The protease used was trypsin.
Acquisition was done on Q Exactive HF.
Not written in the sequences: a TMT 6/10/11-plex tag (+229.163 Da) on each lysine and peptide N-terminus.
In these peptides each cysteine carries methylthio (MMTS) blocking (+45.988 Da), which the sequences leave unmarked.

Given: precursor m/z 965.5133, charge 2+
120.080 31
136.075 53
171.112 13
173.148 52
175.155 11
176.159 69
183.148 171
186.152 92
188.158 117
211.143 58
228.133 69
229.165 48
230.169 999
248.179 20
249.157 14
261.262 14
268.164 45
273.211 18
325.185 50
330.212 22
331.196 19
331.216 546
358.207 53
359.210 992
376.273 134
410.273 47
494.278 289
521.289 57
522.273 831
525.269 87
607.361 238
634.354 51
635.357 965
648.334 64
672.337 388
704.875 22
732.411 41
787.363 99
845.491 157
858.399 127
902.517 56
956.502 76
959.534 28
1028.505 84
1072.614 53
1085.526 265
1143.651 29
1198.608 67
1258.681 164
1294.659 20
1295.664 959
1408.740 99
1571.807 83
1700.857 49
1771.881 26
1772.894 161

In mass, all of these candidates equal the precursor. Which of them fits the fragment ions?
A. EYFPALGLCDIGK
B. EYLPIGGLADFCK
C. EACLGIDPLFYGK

Candidate B. Number of matched b and y ions: 6 for A, 23 for B and 3 for C.

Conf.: 0.99
Matched peaks: 120.080 [immonium F], 136.075 [immonium Y], 171.112 [internal IG], 183.148 [internal LP-CO], 211.143 [internal LP], 228.133 [internal IGG], 230.169 [cleaved tag], 268.164 [internal PIG], 325.185 [internal PIGG], 331.216 [a1], 359.210 [b1], 376.273 [y1], 494.278 [a2], 522.273 [b2], 525.269 [y2], 607.361 [a3], 635.357 [b3], 648.334 [y10^2+], 672.337 [y3], 704.875 [y11^2+], 732.411 [b4], 787.363 [y4], 845.491 [b5], 858.399 [y5], 902.517 [b6], 956.502 [precursor-H2O^2+], 959.534 [b7], 1028.505 [y7], 1072.614 [b8], 1085.526 [y8], 1143.651 [b9], 1198.608 [y9], 1258.681 [b10], 1295.664 [y10], 1408.740 [y11], 1571.807 [y12]